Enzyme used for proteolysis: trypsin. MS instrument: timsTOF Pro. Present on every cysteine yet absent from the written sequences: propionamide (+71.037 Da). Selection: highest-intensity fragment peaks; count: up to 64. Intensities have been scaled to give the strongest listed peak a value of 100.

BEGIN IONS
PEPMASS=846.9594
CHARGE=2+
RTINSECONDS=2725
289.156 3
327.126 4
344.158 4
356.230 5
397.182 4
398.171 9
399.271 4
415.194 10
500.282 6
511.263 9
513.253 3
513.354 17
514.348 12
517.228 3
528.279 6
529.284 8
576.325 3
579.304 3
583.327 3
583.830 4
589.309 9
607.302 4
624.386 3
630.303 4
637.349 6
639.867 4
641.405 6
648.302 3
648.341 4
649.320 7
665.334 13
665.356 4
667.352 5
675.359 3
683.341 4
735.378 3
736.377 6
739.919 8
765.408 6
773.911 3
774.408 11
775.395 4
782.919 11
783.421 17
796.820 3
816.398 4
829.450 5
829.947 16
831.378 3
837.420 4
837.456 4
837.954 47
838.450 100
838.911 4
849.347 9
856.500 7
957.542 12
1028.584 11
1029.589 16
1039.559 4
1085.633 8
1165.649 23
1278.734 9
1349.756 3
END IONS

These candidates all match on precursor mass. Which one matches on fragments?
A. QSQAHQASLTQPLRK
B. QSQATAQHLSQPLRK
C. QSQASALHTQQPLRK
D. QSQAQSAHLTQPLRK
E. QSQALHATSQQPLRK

Result: E, QSQALHATSQQPLRK. Counting the matched b and y ions gives 9 for A, 9 for B, 9 for C, 9 for D and 18 for E.

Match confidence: very high
Explained peaks: b3-NH3 327.13, b3 344.16, b4-H2O 397.18, b4-NH3 398.17, y3-NH3 399.27, b4 415.19, a5 500.28, y4 513.35, b5 528.28, y10++ 583.33, y10++ isotope 583.83, y5-NH3 624.39, b12-H2O++ 630.30, y11++ 639.87, y5 641.41, b6-NH3 648.30, b6 665.33, b7 736.38, b14-NH3++ 765.41, b14++ 773.91, y14-NH3++ 774.41, y14++ 782.92, y14++ isotope 783.42, b8 837.42, parent-H2O++ 837.95, parent-NH3++ 838.45, y7 856.50, y8 957.54, y9 1028.58, y10 1165.65, y11 1278.73, y12 1349.76